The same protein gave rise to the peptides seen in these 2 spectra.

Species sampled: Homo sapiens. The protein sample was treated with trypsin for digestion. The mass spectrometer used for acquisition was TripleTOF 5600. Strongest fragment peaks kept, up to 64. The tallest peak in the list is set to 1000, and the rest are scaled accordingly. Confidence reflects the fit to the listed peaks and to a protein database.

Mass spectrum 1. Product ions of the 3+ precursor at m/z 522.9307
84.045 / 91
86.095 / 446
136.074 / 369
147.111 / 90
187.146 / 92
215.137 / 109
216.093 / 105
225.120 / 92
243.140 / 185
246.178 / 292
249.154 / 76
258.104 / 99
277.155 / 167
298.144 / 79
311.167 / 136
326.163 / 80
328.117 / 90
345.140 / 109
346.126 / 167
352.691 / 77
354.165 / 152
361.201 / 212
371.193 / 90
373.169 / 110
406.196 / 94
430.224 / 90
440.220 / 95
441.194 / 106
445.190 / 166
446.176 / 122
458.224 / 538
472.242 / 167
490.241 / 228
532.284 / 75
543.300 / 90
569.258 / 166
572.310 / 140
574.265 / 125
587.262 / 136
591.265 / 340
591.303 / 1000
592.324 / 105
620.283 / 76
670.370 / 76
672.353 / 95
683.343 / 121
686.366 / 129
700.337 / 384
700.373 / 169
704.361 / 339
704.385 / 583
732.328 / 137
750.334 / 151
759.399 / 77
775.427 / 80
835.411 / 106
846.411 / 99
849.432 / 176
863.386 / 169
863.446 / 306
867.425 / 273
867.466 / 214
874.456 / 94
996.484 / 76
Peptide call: LSQELEYLTEDVK
How sure: 99%
Ion assignments:
147.11 y1
246.18 y2
361.20 y3
490.24 y4
591.30 y5
704.39 y6
352.69 y6++
867.43 y7
996.48 y8
458.22 b4
700.34 b6
472.24 y4-H2O
574.27 y5-NH3
686.37 y6-H2O
849.43 y7-H2O
311.17 b3-H2O
440.22 b4-H2O
441.19 b4-NH3
430.22 a4
672.35 a6
215.14 LT internal
258.10 QE internal
345.14 SQE internal
406.20 LEY internal
445.19 TEDV internal
86.10 imm. L/I
136.07 imm. Y

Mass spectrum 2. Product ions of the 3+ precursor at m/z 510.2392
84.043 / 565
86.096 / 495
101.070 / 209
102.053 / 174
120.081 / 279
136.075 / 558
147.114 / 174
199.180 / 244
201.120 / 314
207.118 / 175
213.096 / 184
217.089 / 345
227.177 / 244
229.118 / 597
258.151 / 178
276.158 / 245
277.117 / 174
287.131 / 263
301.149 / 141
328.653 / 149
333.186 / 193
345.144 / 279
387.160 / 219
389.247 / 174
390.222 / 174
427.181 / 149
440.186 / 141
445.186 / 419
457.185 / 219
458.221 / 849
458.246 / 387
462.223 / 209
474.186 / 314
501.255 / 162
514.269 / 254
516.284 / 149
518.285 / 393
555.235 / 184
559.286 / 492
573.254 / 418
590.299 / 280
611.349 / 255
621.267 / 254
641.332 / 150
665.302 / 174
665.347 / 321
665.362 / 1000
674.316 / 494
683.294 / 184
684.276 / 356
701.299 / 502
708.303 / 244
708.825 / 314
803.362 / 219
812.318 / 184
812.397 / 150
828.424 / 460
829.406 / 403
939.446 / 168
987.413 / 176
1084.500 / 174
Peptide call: VESEQQYFEIEK
How sure: 90%
Ion assignments:
147.11 y1
276.16 y2
518.29 y4
665.35 y5
828.42 y6
229.12 b2
445.19 b4
573.25 b5
701.30 b6
501.26 y4-NH3
939.45 y7-NH3
427.18 b4-H2O
555.24 b5-H2O
683.29 b6-H2O
684.28 b6-NH3
201.12 a2
345.14 SEQ internal
440.19 YFE internal
474.19 ESEQ internal
86.10 imm. L/I
101.07 imm. Q
120.08 imm. F
136.08 imm. Y

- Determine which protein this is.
  Nucleoprotein TPR (TPR, P12270).